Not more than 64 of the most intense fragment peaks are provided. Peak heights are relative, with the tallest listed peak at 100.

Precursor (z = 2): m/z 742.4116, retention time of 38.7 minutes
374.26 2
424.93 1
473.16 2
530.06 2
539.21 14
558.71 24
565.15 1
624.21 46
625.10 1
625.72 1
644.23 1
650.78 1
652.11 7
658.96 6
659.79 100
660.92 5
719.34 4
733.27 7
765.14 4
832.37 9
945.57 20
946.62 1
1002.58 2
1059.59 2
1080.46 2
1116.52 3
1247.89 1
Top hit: [iTRAQ8plex]-VDSIIIGGGMAF (99%)
Mass error: +1.8 ppm
Backbone bonds with an ion: 6 of 11
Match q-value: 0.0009
Protein match: Phosphoglycerate kinase (PGK1, P00560)
Residues: 229-240
Measured neutral mass: 1482.809 Da
Order not fixed by the main ion series: V1-I4, M10-F12
Fragment assignments: 539.21 [y6] | 652.11 [y7] | 765.14 [y8] | 719.34 [b4] | 832.37 [b5] | 945.57 [b6] | 1002.58 [b7] | 1059.59 [b8] | 1116.52 [b9] | 733.27 [prec-H2O²⁺] | 946.62 [b6 isotope]

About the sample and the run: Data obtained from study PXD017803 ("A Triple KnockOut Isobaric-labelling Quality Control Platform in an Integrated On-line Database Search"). Derived from Saccharomyces cerevisiae. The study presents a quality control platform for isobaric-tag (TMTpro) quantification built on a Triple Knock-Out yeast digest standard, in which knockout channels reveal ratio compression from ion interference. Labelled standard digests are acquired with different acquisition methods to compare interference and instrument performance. Yeast digests labelled with TMTpro following the SL-TMT protocol; analysed on Orbitrap Fusion/Fusion Lumos by real-time search SPS-MS3 or high-resolution MS2. Proteolytic enzyme: trypsin. Fragmentation was done with CID. MS2 resolution: low (0.5 m/z tolerance).